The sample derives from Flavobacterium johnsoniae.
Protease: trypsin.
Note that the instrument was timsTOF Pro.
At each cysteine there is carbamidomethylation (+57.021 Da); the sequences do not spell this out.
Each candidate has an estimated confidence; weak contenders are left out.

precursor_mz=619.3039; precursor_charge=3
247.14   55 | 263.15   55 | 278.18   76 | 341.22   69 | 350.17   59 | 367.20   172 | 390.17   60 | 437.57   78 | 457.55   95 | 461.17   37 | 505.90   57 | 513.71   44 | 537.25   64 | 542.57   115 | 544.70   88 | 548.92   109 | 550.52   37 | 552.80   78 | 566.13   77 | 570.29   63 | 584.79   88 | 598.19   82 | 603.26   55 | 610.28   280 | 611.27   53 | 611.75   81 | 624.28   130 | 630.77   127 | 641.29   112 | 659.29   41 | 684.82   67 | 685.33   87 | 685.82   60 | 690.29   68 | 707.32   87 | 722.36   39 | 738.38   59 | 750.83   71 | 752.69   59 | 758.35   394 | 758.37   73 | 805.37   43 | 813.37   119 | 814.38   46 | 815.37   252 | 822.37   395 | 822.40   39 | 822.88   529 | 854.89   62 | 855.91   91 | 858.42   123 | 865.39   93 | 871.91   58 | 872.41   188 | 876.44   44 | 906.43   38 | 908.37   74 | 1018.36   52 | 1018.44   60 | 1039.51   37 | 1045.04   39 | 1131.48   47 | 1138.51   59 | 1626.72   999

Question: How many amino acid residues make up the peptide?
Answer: Residue count: 15.

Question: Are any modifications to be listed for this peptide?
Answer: Nope.

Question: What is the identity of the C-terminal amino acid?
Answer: The residue is lysine (K).

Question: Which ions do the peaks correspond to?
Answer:
367.20 y3 +YGK
610.28 y5 +NE
738.38 y6 +K
641.29 y10(2+)
758.35 y12(2+) +FS
505.90 y12(3+)
822.37 y13(2+) +Q
871.91 y14(2+) +V
341.22 b3 +LVQ
350.17 y3-NH3
858.42 y7-NH3
1626.72 y13-NH3
813.37 y13-H2O(2+)
822.88 y13(2+) isotope

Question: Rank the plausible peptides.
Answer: LVQFSDQYHKNEYGK
Confidence: confident, 99%